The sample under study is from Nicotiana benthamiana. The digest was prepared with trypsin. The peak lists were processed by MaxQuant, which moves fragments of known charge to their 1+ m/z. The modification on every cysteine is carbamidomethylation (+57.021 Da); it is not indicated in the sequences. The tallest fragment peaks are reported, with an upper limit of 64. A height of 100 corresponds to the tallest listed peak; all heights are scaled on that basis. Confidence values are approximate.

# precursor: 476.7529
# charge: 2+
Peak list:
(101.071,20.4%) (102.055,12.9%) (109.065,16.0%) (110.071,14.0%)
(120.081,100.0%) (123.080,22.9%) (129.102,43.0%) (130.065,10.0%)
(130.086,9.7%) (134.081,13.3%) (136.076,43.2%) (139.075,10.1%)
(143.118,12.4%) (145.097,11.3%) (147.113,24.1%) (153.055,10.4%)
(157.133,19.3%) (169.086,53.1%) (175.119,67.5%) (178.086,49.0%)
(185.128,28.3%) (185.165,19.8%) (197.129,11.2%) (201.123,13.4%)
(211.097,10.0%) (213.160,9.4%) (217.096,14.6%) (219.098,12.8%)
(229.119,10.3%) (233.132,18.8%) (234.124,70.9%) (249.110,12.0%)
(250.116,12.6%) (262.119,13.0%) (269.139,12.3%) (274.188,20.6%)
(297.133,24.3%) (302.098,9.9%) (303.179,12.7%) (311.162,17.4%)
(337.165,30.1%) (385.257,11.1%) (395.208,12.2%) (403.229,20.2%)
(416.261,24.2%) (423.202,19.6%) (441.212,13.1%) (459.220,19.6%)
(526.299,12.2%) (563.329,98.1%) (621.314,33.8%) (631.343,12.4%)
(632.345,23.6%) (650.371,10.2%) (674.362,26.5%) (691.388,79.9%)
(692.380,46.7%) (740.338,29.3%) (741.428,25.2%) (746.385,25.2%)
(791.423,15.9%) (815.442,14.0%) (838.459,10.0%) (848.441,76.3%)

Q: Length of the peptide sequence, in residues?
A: The peptide has 7 residues.

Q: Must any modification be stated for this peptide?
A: No, nothing to report.

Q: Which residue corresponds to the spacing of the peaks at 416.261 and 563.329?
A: With a residue mass of 147.068, phenylalanine (F) matches the gap of 147.068.

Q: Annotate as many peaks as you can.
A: 175.12 -> y1 | 303.18 -> y2 | 416.26 -> y3 | 563.33 -> y4 | 691.39 -> y5 | 838.46 -> y6 | 262.12 -> b2 | 674.36 -> y5-NH3 | 234.12 -> a2 | 423.20 -> internal-FQF | 101.07 -> Q immonium | 120.08 -> F immonium

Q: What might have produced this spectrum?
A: NFQFLQR
Match confidence: confident, 99%

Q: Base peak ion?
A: It is F immonium at m/z 120.081: the immonium ion of phenylalanine.

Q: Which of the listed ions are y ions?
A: y1, y2, y3, y4, y5 and y6.